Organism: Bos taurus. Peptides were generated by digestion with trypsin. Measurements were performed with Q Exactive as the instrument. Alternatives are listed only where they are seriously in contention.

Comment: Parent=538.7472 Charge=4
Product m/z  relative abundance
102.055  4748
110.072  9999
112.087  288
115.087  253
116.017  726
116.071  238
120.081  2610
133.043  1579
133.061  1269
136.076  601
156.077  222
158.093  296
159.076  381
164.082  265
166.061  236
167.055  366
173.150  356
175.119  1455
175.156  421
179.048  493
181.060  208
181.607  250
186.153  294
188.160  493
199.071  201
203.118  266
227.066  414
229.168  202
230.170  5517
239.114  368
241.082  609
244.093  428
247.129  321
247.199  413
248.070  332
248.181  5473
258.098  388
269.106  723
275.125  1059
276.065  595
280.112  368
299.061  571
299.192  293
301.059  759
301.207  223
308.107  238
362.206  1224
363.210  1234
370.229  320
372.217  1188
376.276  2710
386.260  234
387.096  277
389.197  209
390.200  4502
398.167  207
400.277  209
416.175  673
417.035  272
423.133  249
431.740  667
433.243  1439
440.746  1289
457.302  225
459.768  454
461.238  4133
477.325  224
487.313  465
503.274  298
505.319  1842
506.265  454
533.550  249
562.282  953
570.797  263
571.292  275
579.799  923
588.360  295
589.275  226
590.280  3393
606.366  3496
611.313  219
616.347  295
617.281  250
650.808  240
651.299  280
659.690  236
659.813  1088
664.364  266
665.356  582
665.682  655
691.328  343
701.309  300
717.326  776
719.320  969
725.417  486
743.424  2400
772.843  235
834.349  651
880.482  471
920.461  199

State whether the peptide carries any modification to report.
Yes, it bears a TMT 6/10/11-plex tag on the N-terminus, carbamidomethylation on C1, deamidation on N5, carbamidomethylation on C6 and a TMT 6/10/11-plex tag on K13.

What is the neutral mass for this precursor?
2150.960 Da, from (m/z − 1.00728) × 4.

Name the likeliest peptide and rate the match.
#1 (tmt)-C(cam)AEEN(deam)C(cam)FMHHTEK(tmt) (firm)

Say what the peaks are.
imm(E) at 102.055, imm(H) at 110.072, imm(F) at 120.081, imm(C(cam)) at 133.043, whole tag at 230.170, int HT at 239.114, int HH-CO at 247.129, int N(deam)C(cam)-CO at 248.070, int MH at 269.106, int HH at 275.125, int N(deam)C(cam) at 276.065, int C(cam)F-CO at 280.112, int C(cam)F at 308.107, a1+ at 362.206, y4-H2O++ at 363.210, y4++ at 372.217, y1+ at 376.276, b1+ at 390.200, int FMH at 416.175, int N(deam)C(cam)F at 423.133, y5-H2O++ at 431.740, a2+ at 433.243, y5++ at 440.746, b2+ at 461.238, y2+ at 505.319, y6++ at 506.265, a3+ at 562.282, y7-H2O++ at 570.797, y7-NH3++ at 571.292, y7++ at 579.799, y3-H2O+ at 588.360, b3+ at 590.280, y3+ at 606.366, y8-H2O++ at 650.808, y8-NH3++ at 651.299, y8++ at 659.813, a4+ at 691.328, b4-H2O+ at 701.309, y9++ at 717.326, b4+ at 719.320, y4-H2O+ at 725.417, y4+ at 743.424, y10-H2O++ at 772.843, b5+ at 834.349, y5+ at 880.482

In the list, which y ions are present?
y1, y2, y3, y4, y5, y6, y7, y8 and y9.